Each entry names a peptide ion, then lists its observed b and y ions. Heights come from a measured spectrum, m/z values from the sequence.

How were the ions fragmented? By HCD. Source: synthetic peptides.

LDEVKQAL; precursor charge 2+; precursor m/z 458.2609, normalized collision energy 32
132.102 0.790 y1
203.139 0.140 y2
229.118 1.000 b2
331.198 0.140 y3
358.161 0.300 b3
457.229 0.100 b4
459.293 0.760 y4
558.361 0.250 y5
687.404 0.190 y6
713.383 0.120 b6
784.420 0.430 b7
802.430 0.460 y7

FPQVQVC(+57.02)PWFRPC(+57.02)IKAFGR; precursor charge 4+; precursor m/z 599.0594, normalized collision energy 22
598.641 1.000 y14+++
641.327 0.250 y15+++
674.350 0.250 y16+++
717.036 0.250 y17+++
767.909 0.500 y12++

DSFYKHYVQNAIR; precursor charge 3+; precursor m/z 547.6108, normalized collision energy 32
175.119 0.280 y1
203.066 0.200 b2
288.203 0.110 y2
350.135 0.060 b3
359.240 0.160 y3
389.680 0.060 b6++
432.240 0.030 y7++
471.211 0.130 b7++
473.283 0.490 y4
500.770 0.580 y8++
513.198 0.040 b4
520.745 0.050 b8++
564.817 0.230 y9++
601.342 1.000 y5
646.349 0.420 y10++
700.410 0.480 y6
719.883 0.350 y11++
763.399 0.070 y12++
778.352 0.120 b6
863.473 0.400 y7
941.415 0.100 b7
1000.532 0.220 y8